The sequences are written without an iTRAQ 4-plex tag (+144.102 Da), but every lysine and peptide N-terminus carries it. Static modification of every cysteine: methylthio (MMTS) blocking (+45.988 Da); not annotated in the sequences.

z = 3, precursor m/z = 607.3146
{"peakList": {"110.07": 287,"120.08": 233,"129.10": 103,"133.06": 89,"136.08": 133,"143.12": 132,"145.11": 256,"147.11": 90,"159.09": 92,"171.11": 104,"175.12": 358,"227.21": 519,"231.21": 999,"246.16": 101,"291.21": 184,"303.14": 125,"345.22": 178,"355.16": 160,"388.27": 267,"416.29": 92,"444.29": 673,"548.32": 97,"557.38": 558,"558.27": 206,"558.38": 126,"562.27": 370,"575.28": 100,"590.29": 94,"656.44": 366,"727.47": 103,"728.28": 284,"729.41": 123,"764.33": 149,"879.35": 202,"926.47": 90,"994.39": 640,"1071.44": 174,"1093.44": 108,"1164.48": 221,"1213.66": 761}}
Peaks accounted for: y1 175.12, y4 562.27, y6 764.33, y7 879.35, y8 994.39, y9 1093.44, y10 1164.48, b1 246.16, b2 345.22, b3 444.29, b4 557.38, b5 656.44, b6 727.47, a3 416.29, int VA-CO 143.12, int VA 171.11, immonium H 110.07, immonium Y 136.08, intact tag 145.11
Best hit: TVVLVAVDDSDHSYR, 99%
Elemental formula: C76[13C]3H126N21[15N]O27
Theoretical neutral mass: 1818.9234 Da
Error: -0.8 ppm
Backbone bonds with an ion: 11 of 14
Measured neutral mass: 1818.922 Da
Stretches of unproven order: S10-D11, H12-Y14

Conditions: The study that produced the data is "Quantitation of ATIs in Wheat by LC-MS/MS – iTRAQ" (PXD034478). Species in the dataset: Triticum aestivum and Triticum turgidum subsp. durum. The sample: material: wholemeal flour (grain); extract: total extractable protein (50% 1-propanol, Tris-HCl, DTT), tryptic peptides; itraq mix: control cultivar (114, 116) and ATI-silenced line (115, 117). Protein cleavage by trypsin. Source instrument: Q Exactive HF.